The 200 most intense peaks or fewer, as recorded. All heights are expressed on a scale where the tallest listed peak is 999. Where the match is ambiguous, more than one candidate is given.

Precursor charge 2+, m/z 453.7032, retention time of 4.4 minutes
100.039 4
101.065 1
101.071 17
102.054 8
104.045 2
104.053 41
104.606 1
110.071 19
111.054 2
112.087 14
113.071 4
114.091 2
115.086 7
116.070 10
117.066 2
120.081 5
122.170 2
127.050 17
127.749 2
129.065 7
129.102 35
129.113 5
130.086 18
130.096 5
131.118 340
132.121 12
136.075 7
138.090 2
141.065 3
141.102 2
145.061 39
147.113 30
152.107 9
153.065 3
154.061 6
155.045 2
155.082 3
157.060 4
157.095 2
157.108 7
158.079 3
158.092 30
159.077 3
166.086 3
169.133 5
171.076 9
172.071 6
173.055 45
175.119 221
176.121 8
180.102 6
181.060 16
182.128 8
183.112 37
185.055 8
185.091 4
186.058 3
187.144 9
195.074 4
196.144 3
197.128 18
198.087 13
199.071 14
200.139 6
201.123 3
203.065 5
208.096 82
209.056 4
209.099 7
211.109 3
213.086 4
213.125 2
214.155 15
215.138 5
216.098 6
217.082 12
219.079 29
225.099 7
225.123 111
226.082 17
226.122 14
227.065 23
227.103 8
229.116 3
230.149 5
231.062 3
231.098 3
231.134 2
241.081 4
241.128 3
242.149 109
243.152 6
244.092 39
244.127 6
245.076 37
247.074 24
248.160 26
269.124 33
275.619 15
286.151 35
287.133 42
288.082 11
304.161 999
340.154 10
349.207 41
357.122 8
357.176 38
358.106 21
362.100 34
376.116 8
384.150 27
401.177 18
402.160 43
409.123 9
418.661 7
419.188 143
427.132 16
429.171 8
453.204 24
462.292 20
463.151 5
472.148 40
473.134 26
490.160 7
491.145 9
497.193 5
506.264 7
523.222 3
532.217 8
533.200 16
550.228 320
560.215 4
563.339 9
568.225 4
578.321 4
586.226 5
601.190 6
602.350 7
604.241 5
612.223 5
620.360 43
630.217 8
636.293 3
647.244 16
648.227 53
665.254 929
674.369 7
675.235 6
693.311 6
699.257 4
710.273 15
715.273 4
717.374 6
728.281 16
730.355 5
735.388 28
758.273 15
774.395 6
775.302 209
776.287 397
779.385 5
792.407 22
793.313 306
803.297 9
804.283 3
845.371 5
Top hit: LQDMDER (0.99)
Elemental formula: C35H59N11O15S; Precursor error: +0.6 ppm; Bond coverage: 6 of 6; Observed mass: 905.392 Da; Residues the ladder does not order: none
Explained peaks: 101.071 (imm. Q), 102.054 (imm. E), 104.053 (imm. M), 112.087 (imm. R-NH3), 129.113 (imm. R), 157.108 (y1-H2O), 158.092 (y1-NH3), 175.119 (y1), 176.121 (y1+i), 214.155 (a2), 216.098 (internal QD-CO), 217.082 (internal DE-CO), 219.079 (internal DM-CO), 225.123 (b2-NH3), 227.065 (internal DE-H2O), 242.149 (b2), 243.152 (b2+i), 244.092 (internal QD), 245.076 (internal DE), 247.074 (internal DM), 275.619 (y4(2+)), 286.151 (y2-H2O), 287.133 (y2-NH3), 304.161 (y2), 340.154 (b3-NH3), 357.176 (b3), 358.106 (internal MDE-H2O), 362.100 (internal DMD), 376.116 (internal MDE), 401.177 (y3-H2O), 402.160 (y3-NH3), 419.188 (y3), 490.160 (internal QDMD), 491.145 (internal DMDE), 532.217 (y4-H2O), 533.200 (y4-NH3), 550.228 (y4), 647.244 (y5-H2O), 648.227 (y5-NH3), 665.254 (y5), 775.302 (y6-H2O), 776.287 (y6-NH3), 793.313 (y6)

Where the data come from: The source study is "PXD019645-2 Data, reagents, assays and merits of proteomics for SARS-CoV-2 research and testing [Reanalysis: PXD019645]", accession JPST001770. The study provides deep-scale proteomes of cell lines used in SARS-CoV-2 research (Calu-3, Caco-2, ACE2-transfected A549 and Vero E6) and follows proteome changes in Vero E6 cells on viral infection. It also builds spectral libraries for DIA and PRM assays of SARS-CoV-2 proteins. The protease here was trypsin. These spectra were measured on Orbitrap Fusion Lumos.